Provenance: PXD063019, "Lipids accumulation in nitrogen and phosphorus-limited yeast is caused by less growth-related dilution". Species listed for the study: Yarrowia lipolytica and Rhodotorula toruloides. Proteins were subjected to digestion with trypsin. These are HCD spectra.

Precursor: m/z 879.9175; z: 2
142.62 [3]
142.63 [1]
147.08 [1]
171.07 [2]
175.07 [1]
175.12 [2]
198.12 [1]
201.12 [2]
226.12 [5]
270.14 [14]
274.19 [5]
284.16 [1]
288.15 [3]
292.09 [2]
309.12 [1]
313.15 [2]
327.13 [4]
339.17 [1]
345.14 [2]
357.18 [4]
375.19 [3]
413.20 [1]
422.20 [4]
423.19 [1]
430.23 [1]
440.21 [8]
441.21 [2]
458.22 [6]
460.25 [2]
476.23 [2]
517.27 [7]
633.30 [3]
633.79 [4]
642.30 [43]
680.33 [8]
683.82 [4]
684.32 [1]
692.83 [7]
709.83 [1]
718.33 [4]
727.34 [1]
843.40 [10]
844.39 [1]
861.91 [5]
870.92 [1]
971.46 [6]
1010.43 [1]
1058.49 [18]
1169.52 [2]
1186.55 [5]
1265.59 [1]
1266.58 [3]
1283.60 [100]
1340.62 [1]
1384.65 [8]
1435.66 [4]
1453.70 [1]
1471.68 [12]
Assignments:
y11 1283.60
y11++ 642.30
y9 1058.49
b3-H2O 270.14
y13 1471.68
y7 843.40
y6 680.33
y12 1384.65
y12++ 692.83
y5 517.27
y8 971.46
b5-H2O 458.22
int PQ 226.12
y10 1186.55
y2 274.19
b4-H2O 357.18
y11-NH3++ 633.79
y12-H2O++ 683.82
b3 288.15
b4 375.19
y11-NH3 1266.58
y11-H2O++ 633.30
y1 175.12
int PQSQ 441.21
int SI 201.12
y4 460.25
b5 476.23
y10-NH3 1169.52
int PQS 313.15
int PQ-CO 198.12
precursor-H2O++ 870.92
y13-H2O++ 727.34
a2 147.08
b7-NH3 684.32
y11-H2O 1265.59
b2 175.07
Hits:
1. SSISTPQSQYYGGEVR	0.99
Formula: C75H115N21O28
Error: -0.9 ppm
Bond coverage: 13 of 15
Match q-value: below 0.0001
Specificity: one end was not made by the enzyme